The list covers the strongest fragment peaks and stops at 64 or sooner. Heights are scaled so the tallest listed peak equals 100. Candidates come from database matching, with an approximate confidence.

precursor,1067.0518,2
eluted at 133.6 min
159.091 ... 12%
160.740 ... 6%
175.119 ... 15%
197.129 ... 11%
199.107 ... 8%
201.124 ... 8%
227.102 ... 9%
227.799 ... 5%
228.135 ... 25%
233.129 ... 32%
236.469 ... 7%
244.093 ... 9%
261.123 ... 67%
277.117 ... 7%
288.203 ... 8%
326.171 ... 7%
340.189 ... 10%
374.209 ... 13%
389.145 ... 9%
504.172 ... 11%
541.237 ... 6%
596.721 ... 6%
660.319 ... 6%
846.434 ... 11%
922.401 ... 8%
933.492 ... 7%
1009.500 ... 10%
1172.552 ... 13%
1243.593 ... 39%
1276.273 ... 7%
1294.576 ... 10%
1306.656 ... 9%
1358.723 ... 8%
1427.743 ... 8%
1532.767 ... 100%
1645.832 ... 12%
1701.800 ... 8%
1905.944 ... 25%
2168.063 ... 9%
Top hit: VQPYLPELMEC(cam)MLQLLR (prob. 90%)
Modified residues: carbamidomethylation on C11
Chemical formula: C95H157N23O26S3
Monoisotopic mass: 2132.0832 Da
Intensity explained: 35%
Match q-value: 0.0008
Organism: Homo sapiens
Measured neutral mass: 2132.089 Da
Explained peaks:
ion	m/z
y1	175.119
b2	228.135
y2	288.203
y7	933.492
y10	1306.656
y12	1532.767
y13	1645.832
y15	1905.944

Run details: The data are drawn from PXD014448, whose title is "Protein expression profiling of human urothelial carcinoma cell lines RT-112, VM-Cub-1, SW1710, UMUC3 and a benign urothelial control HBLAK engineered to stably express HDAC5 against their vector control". Sample: Homo sapiens. Sample conditions: strain: RT-112; material: cultured cells; genotype: empty vector control; health: urothelial carcinoma; medium: DMEM GlutaMAX with 10% fetal calf serum. Protease used: trypsin. Fragmentation by HCD; spectra measured on Q Exactive.